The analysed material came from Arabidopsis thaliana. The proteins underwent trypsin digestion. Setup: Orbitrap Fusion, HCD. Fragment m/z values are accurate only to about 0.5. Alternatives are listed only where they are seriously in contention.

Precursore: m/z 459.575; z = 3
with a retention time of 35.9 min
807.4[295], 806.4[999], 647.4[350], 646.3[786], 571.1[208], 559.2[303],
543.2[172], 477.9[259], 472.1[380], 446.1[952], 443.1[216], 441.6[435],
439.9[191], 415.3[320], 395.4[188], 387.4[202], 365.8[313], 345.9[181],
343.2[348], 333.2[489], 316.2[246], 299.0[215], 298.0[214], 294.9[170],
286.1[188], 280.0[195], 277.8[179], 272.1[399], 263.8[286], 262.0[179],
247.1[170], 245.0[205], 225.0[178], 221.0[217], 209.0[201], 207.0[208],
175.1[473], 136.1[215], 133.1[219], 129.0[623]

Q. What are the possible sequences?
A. KYAAHC[Carbamidomethyl]SIIASR
Confidence: 0.99

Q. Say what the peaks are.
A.
136.1	Y immonium
175.1	y1
245.0	y2-NH3
262.0	y2
286.1	b5 2+
316.2	y3-NH3
333.2	y3
446.1	y4
472.1	y8 2+
543.2	y10 2+
559.2	y5
571.1	b5
646.3	y6
647.4	y6 M+1
806.4	y7
807.4	y7 M+1

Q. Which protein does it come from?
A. Probable UDP-N-acetylglucosamine--peptide N-acetylglucosaminyltransferase SEC (SEC, Q9M8Y0), residues 558 to 569; it is shared, with other genes numbering 3.